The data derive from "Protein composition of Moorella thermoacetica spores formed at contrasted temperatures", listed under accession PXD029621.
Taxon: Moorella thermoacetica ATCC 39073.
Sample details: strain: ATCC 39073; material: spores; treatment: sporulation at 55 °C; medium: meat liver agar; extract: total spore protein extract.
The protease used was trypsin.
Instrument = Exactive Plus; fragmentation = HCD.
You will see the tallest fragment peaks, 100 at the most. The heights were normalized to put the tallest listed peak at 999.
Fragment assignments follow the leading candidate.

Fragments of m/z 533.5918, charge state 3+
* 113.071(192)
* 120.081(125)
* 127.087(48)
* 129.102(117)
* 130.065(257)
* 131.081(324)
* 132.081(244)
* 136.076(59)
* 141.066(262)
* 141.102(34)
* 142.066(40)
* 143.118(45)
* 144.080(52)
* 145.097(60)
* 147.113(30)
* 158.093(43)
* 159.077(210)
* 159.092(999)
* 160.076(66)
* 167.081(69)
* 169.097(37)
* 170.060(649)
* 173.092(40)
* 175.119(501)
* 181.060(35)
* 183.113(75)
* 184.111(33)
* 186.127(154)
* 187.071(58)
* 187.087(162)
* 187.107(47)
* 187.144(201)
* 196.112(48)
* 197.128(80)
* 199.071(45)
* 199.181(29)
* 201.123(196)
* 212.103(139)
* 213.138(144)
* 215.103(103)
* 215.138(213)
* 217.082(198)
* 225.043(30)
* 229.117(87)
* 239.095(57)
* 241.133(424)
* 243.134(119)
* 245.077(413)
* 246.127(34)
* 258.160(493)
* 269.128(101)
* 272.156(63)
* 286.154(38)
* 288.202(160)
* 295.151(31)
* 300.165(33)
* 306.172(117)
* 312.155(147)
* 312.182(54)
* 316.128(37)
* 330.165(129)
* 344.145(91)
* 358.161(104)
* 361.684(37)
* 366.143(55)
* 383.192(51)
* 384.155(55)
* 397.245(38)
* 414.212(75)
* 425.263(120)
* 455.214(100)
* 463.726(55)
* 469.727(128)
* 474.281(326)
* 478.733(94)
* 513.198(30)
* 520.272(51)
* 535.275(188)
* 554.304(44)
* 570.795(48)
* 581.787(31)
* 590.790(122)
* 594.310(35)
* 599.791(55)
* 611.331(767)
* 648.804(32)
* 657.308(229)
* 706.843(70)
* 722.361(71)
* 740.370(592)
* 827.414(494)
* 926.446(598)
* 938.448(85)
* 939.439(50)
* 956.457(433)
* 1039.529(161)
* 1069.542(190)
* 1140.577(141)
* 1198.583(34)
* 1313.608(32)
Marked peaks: 158.093 is y1-NH3, 159.092 is immonium W, 175.119 is y1, 187.107 is VD-CO internal, 199.071 is ES-H2O internal, 215.103 is VD internal, 215.138 is EL-CO internal, 217.082 is ES internal, 243.134 is EL internal, 245.077 is DE internal, 258.160 is a2, 286.154 is b2, 288.202 is y2, 306.172 is y4++, 312.155 is LES-H2O internal, 330.165 is LES internal, 344.145 is VDE internal, 358.161 is DEL internal, 414.212 is y6++, 469.727 is y7-H2O++, 474.281 is y3, 478.733 is y7++, 535.275 is y8++, 590.790 is y9-H2O++, 594.310 is y4-NH3, 599.791 is y9++, 657.308 is y10++, 706.843 is y11++, 827.414 is y6, 938.448 is y7-H2O, 956.457 is y7, 1069.542 is y8, 1198.583 is y9, 1313.608 is y10
Call: WVDELESEHWLR (very high)
Monoisotopic mass: 1597.7525 Da; Matched intensity: 44%; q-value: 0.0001; Observed mass: 1597.754 Da